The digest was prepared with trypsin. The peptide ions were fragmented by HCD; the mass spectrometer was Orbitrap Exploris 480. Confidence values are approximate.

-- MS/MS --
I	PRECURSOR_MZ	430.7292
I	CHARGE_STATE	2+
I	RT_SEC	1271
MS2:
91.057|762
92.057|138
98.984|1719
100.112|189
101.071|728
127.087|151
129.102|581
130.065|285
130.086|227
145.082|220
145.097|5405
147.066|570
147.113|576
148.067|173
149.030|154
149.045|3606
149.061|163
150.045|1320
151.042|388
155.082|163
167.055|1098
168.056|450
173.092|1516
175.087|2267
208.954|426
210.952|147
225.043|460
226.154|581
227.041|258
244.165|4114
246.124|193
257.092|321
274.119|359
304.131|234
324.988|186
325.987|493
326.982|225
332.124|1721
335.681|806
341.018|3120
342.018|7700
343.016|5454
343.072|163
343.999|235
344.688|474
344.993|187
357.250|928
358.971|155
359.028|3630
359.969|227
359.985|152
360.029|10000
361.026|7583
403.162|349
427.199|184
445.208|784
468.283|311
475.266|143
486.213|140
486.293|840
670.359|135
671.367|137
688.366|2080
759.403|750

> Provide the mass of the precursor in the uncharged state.
859.444 Da, i.e. (m/z − 1.00728) × 2.

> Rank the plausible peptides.
#1 TAW[+15.9949]ELPK, 90%

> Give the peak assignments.
129.102 [y1-H2O] | 130.086 [y1-NH3] | 145.097 [a2] | 147.113 [y1] | 155.082 [b2-H2O] | 173.092 [b2] | 226.154 [y2-H2O] | 244.165 [y2] | 335.681 [y5-H2O²⁺] | 344.688 [y5²⁺] | 357.250 [y3] | 403.162 [internal AW[+15.9949]E] | 427.199 [internal W[+15.9949]EL-H2O] | 445.208 [internal W[+15.9949]EL] | 468.283 [y4-H2O] | 486.293 [y4] | 670.359 [y5-H2O] | 688.366 [y5] | 759.403 [y6]